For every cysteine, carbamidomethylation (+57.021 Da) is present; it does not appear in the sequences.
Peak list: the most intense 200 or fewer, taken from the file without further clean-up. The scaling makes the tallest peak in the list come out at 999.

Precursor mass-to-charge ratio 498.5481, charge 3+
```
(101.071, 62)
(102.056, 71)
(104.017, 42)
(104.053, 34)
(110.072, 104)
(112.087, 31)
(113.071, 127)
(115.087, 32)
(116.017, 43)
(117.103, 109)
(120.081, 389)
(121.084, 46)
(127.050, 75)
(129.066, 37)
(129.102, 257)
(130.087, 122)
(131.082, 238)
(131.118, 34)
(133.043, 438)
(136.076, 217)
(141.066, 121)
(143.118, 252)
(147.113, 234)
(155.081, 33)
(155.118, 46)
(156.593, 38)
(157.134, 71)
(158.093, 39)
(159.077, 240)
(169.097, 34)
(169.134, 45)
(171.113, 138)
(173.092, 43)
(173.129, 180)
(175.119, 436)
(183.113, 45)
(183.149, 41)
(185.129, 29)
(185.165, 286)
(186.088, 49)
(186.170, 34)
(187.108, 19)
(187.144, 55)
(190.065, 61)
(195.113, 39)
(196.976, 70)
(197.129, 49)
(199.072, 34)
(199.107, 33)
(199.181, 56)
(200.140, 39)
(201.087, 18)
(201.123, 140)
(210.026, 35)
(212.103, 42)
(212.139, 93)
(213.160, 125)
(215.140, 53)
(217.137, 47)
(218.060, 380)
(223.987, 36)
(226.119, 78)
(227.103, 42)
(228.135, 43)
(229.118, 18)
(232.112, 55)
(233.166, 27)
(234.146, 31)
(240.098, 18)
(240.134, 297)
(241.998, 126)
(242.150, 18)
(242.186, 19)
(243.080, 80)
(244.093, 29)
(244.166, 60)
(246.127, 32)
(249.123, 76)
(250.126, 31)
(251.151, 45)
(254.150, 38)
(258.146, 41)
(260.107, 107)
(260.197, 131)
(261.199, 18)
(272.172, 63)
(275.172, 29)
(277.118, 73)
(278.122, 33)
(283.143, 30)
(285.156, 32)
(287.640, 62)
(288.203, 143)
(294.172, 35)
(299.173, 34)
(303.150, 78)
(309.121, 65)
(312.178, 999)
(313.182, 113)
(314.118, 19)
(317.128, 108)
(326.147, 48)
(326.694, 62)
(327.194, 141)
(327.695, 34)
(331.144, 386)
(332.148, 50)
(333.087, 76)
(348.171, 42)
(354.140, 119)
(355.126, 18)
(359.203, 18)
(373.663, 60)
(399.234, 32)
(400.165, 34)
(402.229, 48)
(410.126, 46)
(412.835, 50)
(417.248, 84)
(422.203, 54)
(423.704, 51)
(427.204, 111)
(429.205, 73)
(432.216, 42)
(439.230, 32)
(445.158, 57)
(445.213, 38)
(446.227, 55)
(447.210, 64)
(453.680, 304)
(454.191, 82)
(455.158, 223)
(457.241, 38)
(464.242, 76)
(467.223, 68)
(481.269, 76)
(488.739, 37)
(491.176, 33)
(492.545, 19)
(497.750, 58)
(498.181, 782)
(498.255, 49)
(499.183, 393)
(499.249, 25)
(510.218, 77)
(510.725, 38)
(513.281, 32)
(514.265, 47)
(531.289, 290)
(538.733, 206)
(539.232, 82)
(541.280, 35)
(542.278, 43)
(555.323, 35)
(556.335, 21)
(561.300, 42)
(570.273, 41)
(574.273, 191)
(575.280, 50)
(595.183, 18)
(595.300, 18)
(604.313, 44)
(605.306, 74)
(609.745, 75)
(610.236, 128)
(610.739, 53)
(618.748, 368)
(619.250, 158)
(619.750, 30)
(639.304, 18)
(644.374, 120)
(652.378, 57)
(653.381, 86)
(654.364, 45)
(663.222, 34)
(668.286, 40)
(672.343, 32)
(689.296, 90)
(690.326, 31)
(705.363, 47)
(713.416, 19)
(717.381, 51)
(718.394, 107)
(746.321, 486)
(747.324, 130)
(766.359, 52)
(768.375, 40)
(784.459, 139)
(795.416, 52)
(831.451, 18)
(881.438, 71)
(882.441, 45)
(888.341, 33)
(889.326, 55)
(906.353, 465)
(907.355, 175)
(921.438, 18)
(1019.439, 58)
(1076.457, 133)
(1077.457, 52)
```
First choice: GTVCGLCGN[Deamidated]FDHR (99%)
Modifications: deamidation on N9 | Molecular formula: C60H92N20O21S2 | Mass error: +2.5 ppm | Bond coverage: 11 of 12 | Protein: Mucin-2 (MUC2, Q02817) | Residues whose order the peaks leave open: G1-T2
Assigned peaks: 110.072 (imm H), 112.087 (imm R-17), 120.081 (imm F), 121.084 (imm F isotope), 131.082 (a2), 133.043 (imm C(cam)), 141.066 (b2-18), 143.118 (internal GL-28), 156.593 (y2^2+), 158.093 (y1-17), 159.077 (b2), 171.113 (internal GL), 173.129 (internal TV-28), 175.119 (y1), 183.113 (internal TV-18), 190.065 (internal CG-28), 201.123 (internal TV), 218.060 (internal CG), 232.112 (internal VC-28), 240.134 (b3-18), 258.146 (b3), 260.107 (internal VC), 287.640 (y4^2+), 312.178 (y2), 313.182 (y2 isotope), 317.128 (internal VCG), 331.144 (internal CGL), 332.148 (internal CGL isotope), 333.087 (internal CGN[Deamidated]), 373.663 (y6^2+), 400.165 (b4-18), 412.835 (y10^3+), 427.204 (y3), 453.680 (y7^2+), 491.176 (internal CGLC), 492.545 (parent-18^3+), 510.218 (y8^2+), 538.733 (y9^2+), 539.232 (y9^2+ isotope), 570.273 (b6-18), 574.273 (y4), 575.280 (y4 isotope), 609.745 (y10-18^2+), 610.236 (y10-17^2+), 610.739 (y10-17^2+ isotope), 618.748 (y10^2+), 619.250 (y10^2+ isotope), 619.750 (y10^2+ 2nd isotope), 668.286 (y11^2+), 689.296 (y5), 746.321 (y6), 747.324 (y6 isotope), 888.341 (y7-18), 889.326 (y7-17), 906.353 (y7), 907.355 (y7 isotope), 1019.439 (y8), 1076.457 (y9), 1077.457 (y9 isotope)

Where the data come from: In terms of species, the sample is from Homo sapiens. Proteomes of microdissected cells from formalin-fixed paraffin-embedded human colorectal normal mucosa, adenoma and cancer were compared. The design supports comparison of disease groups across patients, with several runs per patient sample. The sample: material: colorectal tissue, microdissected cells (FFPE); clinical group: adenoma. Proteins were proteolysed with trypsin. How were the ions fragmented? By HCD.